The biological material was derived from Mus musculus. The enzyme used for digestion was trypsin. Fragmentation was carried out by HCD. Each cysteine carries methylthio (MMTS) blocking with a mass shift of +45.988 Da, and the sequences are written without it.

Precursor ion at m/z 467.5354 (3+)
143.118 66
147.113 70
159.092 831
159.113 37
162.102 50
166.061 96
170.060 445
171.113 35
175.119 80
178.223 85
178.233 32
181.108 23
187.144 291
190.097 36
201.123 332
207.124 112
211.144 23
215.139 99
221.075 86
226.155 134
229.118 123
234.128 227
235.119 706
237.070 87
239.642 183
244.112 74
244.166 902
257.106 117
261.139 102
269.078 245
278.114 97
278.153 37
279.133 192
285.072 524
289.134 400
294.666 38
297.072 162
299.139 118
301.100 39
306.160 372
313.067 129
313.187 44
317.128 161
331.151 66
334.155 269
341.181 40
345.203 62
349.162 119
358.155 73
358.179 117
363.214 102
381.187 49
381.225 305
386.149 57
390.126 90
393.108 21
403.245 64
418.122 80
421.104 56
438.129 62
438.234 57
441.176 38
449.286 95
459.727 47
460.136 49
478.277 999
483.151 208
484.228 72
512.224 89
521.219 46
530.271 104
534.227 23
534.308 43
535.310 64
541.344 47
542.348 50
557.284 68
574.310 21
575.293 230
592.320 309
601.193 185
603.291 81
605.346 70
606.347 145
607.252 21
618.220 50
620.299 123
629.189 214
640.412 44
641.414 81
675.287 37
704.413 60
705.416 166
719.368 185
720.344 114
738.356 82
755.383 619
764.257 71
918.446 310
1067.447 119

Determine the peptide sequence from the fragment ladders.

The precursor m/z of 467.5354 at charge 3+ translates to a neutral mass of 1399.584 Da.

y series, read from the C-terminus, starting from water plus a proton (19.018):
y1 147.113: +128.095 = K
y2 244.166: +97.053 = P
y3 381.225: +137.059 = H
y4 478.277: +97.052 = P
y5 592.320: +114.043 = N
y6 755.383: +163.063 = Y
y7 918.446: +163.063 = Y
y8 1067.447: +149.001 = C(+45.99)
Remaining mass between the last y ion and MH+: 333.14 = a gap (could be F + W, in either order)

For the b series, read from the N-terminus and start from a proton (1.007):
b2 334.155: +333.148 = a gap (could be F + W, in either order)
b3 483.151: +148.996 = C(+45.99)

Result: <333.148>CYYNPHPK, incomplete where a mass is shown.

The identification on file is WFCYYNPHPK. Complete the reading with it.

333.148 = WF (calculated 333.148)
Calculated mass 1399.584 Da; observed 1399.584 Da.

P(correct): 99%
Fragment matches: 147.11 [y1]; 159.09 [immonium W]; 226.16 [y2-H2O]; 239.64 [y4^2]; 244.17 [y2]; 306.16 [a2]; 334.16 [b2]; 349.16 [NPH internal]; 363.21 [y3-H2O]; 381.23 [y3]; 441.18 [YYN internal]; 459.73 [y7^2]; 460.14 [FCY internal]; 478.28 [y4]; 483.15 [b3]; 512.22 [YNPH internal]; 534.23 [y8^2]; 575.29 [y5-NH3]; 592.32 [y5]; 738.36 [y6-NH3]; 755.38 [y6]; 918.45 [y7]; 1067.45 [y8]